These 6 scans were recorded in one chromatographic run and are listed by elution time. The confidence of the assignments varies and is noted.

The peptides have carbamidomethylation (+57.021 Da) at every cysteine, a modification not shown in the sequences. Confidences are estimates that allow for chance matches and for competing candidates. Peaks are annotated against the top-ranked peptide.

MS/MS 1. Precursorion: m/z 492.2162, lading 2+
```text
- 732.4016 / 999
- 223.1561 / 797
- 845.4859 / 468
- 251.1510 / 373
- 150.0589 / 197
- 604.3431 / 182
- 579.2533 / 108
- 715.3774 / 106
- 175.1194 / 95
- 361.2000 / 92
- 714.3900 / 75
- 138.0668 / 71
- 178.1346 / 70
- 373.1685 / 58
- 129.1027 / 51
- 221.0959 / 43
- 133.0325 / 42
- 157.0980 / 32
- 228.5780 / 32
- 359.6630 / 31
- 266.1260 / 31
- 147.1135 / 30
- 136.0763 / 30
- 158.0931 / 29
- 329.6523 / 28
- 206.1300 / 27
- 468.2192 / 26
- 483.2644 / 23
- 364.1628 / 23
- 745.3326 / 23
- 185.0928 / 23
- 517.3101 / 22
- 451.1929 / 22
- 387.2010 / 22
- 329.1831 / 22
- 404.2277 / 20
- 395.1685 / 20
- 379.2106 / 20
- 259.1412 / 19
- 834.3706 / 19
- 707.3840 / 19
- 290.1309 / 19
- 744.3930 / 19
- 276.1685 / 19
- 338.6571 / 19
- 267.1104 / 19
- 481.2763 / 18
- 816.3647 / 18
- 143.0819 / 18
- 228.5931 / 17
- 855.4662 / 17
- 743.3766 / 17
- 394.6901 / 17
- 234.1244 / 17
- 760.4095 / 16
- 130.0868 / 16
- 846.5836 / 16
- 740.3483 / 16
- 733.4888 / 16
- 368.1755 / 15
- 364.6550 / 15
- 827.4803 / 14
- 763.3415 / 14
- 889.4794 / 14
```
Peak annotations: y1+ +M at 150.0589 | y2+ +A at 221.0959 | b2+ +SP at 185.0928 | b4+ +EH at 451.1929 | b5+ +Q at 579.2533 | b5++ at 290.1309 | b6++ +P at 338.6571 | b7+ +S at 763.3415 | b8+ +A at 834.3706 | b6-H2O++ at 329.6523 | b7-H2O+ at 745.3326 | b7-H2O++ at 373.1685 | b8-H2O+ at 816.3647 | a2+ at 157.0980
Call: SPEHQPSAM
Certainty: favoured, 80%
Close rivals: anything else (outside chance, 20%)
Measured neutral mass: 982.418 Da

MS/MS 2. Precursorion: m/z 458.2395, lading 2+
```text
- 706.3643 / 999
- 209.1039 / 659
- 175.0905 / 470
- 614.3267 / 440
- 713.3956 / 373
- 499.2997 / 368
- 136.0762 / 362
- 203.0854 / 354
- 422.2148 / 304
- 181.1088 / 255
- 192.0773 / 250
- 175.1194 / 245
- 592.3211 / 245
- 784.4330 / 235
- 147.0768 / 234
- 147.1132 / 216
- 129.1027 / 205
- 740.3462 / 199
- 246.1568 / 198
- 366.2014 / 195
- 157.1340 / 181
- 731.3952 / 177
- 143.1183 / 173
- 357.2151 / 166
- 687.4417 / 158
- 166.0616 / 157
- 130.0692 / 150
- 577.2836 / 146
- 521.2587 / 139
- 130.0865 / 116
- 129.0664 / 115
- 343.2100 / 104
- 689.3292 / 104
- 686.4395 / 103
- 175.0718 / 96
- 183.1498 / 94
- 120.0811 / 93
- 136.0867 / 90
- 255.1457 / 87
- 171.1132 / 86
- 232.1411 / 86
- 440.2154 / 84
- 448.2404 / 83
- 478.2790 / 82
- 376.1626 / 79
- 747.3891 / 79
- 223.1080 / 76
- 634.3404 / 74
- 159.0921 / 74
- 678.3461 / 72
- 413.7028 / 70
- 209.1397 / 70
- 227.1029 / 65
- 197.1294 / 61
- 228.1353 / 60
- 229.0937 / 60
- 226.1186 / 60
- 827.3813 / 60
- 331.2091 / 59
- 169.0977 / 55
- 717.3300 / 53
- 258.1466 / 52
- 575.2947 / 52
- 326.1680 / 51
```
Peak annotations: y1+ +R at 175.1194 | y3+ +AP at 343.2100 | y5+ +GV at 499.2997 | y6+ +D at 614.3267 | y7+ +V at 713.3956 | y8+ +A at 784.4330 | b2+ +MA at 203.0854 | y2-NH3+ at 255.1457 | a2+ at 175.0905 | internal GVA at 228.1353
Call: MAVDGVAPR
Certainty: secure, 99%
Share of listed intensity explained: 25% | Bond coverage: 6 of 8 | Species: Homo sapiens | Measured neutral mass: 914.464 Da

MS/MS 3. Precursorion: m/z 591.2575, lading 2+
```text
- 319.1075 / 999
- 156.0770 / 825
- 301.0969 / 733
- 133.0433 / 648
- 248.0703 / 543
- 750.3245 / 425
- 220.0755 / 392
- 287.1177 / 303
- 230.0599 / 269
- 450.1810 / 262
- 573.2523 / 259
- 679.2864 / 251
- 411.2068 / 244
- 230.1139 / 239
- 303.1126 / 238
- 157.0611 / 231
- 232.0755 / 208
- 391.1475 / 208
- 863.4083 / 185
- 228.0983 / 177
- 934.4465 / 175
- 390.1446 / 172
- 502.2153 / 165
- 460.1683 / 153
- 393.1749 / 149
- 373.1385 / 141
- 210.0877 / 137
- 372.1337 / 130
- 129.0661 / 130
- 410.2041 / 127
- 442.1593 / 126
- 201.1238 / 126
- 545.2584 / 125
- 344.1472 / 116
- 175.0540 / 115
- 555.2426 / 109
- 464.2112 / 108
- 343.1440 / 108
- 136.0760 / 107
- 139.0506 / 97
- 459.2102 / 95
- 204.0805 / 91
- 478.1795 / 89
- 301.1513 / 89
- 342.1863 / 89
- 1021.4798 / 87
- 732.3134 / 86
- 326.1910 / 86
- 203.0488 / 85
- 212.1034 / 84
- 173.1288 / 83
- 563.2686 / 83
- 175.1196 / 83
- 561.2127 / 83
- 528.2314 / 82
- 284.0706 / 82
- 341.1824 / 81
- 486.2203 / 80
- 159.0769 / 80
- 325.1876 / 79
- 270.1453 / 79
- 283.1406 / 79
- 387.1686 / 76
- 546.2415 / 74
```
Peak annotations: y1+ +H at 156.0770 | y2+ +M at 287.1177 | y3+ +Y at 450.1810 | y5+ +TQ at 679.2864 | y6+ +A at 750.3245 | y7+ +L at 863.4083 | y8+ +A at 934.4465 | y9+ +S at 1021.4798 | b2+ +CS at 248.0703 | b3+ +A at 319.1075 | y4-NH3+ at 561.2127 | y6-H2O+ at 732.3134 | y8-NH3++ at 459.2102 | b2-H2O+ at 230.0599 | b3-H2O+ at 301.0969 | a1+ at 133.0433 | a2+ at 220.0755 | internal SA at 159.0769 | internal TQ-H2O at 212.1034 | internal TQ at 230.1139 | internal ATQ-H2O at 283.1406 | internal ATQ at 301.1513 | internal TQY at 393.1749 | internal ATQY at 464.2112 | Y immonium at 136.0760
Call: CSALATQYMH
Certainty: secure, 99%
Share of listed intensity explained: 60% | Bond coverage: 8 of 9 | Species: Homo sapiens | Measured neutral mass: 1180.500 Da

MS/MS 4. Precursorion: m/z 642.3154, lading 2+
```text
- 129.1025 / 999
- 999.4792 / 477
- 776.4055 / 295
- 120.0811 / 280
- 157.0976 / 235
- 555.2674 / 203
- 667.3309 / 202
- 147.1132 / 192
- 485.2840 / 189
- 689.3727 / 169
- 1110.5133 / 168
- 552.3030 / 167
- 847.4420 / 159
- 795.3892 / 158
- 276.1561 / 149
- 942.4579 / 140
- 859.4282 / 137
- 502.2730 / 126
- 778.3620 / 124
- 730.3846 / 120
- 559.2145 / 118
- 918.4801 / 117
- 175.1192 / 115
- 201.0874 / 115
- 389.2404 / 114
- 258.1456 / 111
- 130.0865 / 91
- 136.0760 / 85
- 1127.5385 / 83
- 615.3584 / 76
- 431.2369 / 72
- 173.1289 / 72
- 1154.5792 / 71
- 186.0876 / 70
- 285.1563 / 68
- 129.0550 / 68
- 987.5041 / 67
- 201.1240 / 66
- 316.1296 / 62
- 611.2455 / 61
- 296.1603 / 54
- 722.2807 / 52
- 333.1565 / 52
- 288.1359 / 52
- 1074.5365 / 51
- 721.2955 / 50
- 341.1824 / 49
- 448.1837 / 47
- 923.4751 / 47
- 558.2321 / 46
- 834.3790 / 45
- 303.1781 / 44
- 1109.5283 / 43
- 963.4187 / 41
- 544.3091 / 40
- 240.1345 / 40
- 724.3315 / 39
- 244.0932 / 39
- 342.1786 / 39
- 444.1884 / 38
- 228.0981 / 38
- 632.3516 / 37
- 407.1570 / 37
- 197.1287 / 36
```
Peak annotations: y1+ +K at 147.1132 | y2+ +E at 276.1561 | y3+ +I at 389.2404 | y4+ +Y at 552.3030 | y5+ +D at 667.3309 | y6+ +Q at 795.3892 | y7+ +F at 942.4579 | y8+ +G at 999.4792 | y9+ +Q at 1127.5385 | b2+ +GV at 157.0976 | b3+ +Q at 285.1563 | b4+ +G at 342.1786 | y1-NH3+ at 130.0865 | y2-H2O+ at 258.1456 | y6-NH3+ at 778.3620 | y9-H2O+ at 1109.5283 | y9-NH3+ at 1110.5133 | y9-H2O++ at 555.2674 | a2+ at 129.1025 | internal QG at 186.0876 | internal QD at 244.0932 | internal QGF at 333.1565 | internal QDY at 407.1570 | internal GFQD at 448.1837 | F immonium at 120.0811 | Y immonium at 136.0760
Call: GVQGFQDYIEK
Certainty: probable, 90%
Share of listed intensity explained: 59% | Bond coverage: 9 of 10 | Measured neutral mass: 1282.616 Da

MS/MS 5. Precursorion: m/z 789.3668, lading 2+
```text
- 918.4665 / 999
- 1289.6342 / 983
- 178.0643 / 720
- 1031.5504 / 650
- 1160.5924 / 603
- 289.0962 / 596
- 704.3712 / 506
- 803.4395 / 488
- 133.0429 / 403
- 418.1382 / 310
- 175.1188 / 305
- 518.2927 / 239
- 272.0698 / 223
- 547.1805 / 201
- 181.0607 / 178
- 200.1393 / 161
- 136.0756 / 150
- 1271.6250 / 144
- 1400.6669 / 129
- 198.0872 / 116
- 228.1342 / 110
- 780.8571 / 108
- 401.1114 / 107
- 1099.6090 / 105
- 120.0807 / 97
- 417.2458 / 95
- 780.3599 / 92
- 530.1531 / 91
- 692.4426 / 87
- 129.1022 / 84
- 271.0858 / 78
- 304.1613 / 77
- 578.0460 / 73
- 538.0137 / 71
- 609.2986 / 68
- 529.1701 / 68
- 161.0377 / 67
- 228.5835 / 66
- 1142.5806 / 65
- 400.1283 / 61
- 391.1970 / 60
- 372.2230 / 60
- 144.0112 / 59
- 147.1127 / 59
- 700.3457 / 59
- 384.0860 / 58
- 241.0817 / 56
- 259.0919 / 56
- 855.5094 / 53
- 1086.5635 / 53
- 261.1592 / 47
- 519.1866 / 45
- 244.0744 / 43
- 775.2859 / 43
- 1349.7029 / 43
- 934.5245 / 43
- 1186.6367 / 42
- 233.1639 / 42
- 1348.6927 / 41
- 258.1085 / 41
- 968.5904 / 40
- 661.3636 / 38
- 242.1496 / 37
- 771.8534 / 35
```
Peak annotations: y1+ +R at 175.1188 | y2+ +E at 304.1613 | y3+ +L at 417.2458 | y4+ +T at 518.2927 | y5+ +W at 704.3712 | y6+ +V at 803.4395 | y7+ +D at 918.4665 | y8+ +I at 1031.5504 | y9+ +E at 1160.5924 | y10+ +E at 1289.6342 | b2+ +CQ at 289.0962 | b3+ +E at 418.1382 | b4+ +E at 547.1805 | b6+ +ID at 775.2859 | y9-H2O+ at 1142.5806 | y10-H2O+ at 1271.6250 | y11-NH3+ at 1400.6669 | y11-H2O++ at 700.3457 | b2-H2O+ at 271.0858 | b2-NH3+ at 272.0698 | b3-H2O+ at 400.1283 | b3-NH3+ at 401.1114 | b4-H2O+ at 529.1701 | b4-NH3+ at 530.1531 | a1+ at 133.0429 | a4+ at 519.1866 | precursor-H2O++ at 780.3599 | precursor-NH3++ at 780.8571 | internal EE-H2O at 241.0817 | internal QE at 258.1085 | internal EE at 259.0919
Call: CQEEIDVWTLER
Certainty: secure, 99%
Share of listed intensity explained: 72% | Bond coverage: 10 of 11 | Species: Homo sapiens | Measured neutral mass: 1576.719 Da

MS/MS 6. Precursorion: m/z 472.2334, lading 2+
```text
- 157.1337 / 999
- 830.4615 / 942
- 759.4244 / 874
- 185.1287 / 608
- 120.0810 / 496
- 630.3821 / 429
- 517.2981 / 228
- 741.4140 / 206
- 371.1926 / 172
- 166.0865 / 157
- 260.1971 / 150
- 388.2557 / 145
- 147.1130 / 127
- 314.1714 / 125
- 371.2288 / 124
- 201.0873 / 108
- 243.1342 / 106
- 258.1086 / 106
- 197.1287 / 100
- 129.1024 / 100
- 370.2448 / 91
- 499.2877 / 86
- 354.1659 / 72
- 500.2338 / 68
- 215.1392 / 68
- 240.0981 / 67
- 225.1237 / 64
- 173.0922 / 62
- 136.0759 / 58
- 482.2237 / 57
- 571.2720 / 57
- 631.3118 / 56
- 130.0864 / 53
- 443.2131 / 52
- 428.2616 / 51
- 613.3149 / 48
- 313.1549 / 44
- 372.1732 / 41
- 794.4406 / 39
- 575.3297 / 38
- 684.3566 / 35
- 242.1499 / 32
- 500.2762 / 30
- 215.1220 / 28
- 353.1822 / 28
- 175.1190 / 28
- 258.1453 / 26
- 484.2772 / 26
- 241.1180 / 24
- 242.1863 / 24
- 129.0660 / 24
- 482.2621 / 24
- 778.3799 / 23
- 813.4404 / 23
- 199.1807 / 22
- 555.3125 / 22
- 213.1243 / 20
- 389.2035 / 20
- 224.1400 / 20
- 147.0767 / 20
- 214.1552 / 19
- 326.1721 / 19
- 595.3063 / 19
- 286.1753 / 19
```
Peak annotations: y1+ +F at 166.0865 | y2+ +F at 313.1549 | b2+ +KE at 258.1453 | b4+ +EL at 500.2762 | b5+ +M at 631.3118 | b6+ +F at 778.3799 | b2-NH3+ at 241.1180 | b4-H2O+ at 482.2621 | F immonium at 120.0810
Call: KEELMFF
Certainty: outside chance, 25%
Close rivals: anything else (favoured, 75%)
Measured neutral mass: 942.452 Da

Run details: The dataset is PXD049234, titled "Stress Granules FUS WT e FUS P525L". Sample: Homo sapiens. The study characterises the protein content of stress granules in a neural human cell model carrying wild-type FUS or the ALS-linked FUS P525L mutant. Stress granules induced by arsenite were immunoprecipitated through GFP-tagged G3BP1, with beads-only controls, in triplicate. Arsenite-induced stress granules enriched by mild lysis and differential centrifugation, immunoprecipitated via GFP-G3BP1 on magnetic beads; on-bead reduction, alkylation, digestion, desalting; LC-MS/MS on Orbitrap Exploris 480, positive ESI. Sample conditions: material: stress granule immunoprecipitate; genotype: FUS P525L; treatment: anti-GFP pull-down (GFP-G3BP1); stress: sodium arsenite 0.5 mM. The proteins underwent trypsin digestion. Setup: Orbitrap Exploris 480, HCD.